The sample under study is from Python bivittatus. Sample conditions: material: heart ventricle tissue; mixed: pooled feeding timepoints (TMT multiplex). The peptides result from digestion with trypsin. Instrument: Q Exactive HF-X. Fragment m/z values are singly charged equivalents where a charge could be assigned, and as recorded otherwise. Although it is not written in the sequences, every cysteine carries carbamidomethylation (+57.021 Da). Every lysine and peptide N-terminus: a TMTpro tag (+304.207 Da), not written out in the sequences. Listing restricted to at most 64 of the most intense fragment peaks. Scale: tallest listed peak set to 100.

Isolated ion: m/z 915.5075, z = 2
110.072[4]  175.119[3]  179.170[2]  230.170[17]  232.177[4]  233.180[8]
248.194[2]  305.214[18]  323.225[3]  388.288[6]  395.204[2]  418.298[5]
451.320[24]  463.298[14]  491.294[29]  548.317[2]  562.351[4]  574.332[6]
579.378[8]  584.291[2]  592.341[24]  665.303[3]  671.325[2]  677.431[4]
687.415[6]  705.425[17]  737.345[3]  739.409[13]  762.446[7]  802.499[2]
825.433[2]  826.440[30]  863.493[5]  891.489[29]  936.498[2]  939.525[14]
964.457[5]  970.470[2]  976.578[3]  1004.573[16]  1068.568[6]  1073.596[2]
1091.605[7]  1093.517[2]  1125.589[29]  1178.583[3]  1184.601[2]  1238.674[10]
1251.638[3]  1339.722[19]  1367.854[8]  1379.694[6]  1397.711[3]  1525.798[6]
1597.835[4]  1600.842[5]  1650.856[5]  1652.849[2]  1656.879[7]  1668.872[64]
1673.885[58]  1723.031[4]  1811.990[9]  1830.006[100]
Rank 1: WTIGEISCQK
Confidence: almost certain, 99%
Modified residues: only the fixed ones
Theoretical neutral mass: 1829.0003 Da
Bond coverage: 9 of 9
Protein's organism: Python bivittatus
Precursor neutral mass: 1829.000 Da
Explained peaks: 305.214 tag ion, 451.320 y1+, 463.298 a1+, 491.294 b1+, 562.351 y2-NH3+, 574.332 b2-H2O+, 579.378 y2+, 592.341 b2+, 677.431 a3+, 687.415 b3-H2O+, 705.425 b3+, 739.409 y3+, 762.446 b4+, 826.440 y4+, 863.493 a5+, 891.489 b5+, 939.525 y5+, 976.578 a6+, 1004.573 b6+, 1068.568 y6+, 1073.596 b7-H2O+, 1091.605 b7+, 1125.589 y7+, 1238.674 y8+, 1251.638 b8+, 1339.722 y9+, 1379.694 b9+, 1830.006 prec+